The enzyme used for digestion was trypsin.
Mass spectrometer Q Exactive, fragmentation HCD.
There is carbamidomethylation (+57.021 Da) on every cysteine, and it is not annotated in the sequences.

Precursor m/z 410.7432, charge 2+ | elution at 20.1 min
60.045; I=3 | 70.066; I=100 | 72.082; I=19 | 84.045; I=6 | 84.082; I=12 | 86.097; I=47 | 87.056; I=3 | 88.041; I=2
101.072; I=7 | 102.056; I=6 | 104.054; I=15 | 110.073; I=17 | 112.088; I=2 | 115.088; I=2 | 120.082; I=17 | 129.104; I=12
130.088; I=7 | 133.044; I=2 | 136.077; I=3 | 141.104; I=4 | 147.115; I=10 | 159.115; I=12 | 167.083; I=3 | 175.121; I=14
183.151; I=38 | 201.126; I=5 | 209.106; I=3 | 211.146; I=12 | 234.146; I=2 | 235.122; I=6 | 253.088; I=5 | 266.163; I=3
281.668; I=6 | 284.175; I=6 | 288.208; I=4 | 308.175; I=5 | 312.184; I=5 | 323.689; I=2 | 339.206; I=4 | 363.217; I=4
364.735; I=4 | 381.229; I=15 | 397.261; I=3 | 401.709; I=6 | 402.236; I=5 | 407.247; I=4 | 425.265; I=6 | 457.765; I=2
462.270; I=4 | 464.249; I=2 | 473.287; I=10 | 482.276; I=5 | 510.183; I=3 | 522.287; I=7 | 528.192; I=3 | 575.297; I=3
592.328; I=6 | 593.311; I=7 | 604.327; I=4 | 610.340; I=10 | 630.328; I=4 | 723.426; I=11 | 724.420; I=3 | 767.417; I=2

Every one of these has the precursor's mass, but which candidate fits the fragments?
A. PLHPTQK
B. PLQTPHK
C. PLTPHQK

Choose B, PLQTPHK. For the b and y ions, the match counts are 4 for A, 8 for B and 4 for C.

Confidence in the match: 0.99
Ion assignments: 70.066 [imm P]; 84.045 [imm Q-NH3]; 84.082 [imm K-NH3]; 86.097 [imm L/I]; 101.072 [imm Q]; 110.073 [imm H]; 129.104 [y1-H2O]; 130.088 [y1-NH3]; 147.115 [y1]; 183.151 [a2]; 211.146 [b2]; 235.122 [int. PH]; 266.163 [y2-H2O]; 284.175 [y2]; 339.206 [b3]; 363.217 [y3-H2O]; 381.229 [y3]; 482.276 [y4]; 592.328 [y5-H2O]; 593.311 [y5-NH3]; 610.340 [y5]; 723.426 [y6]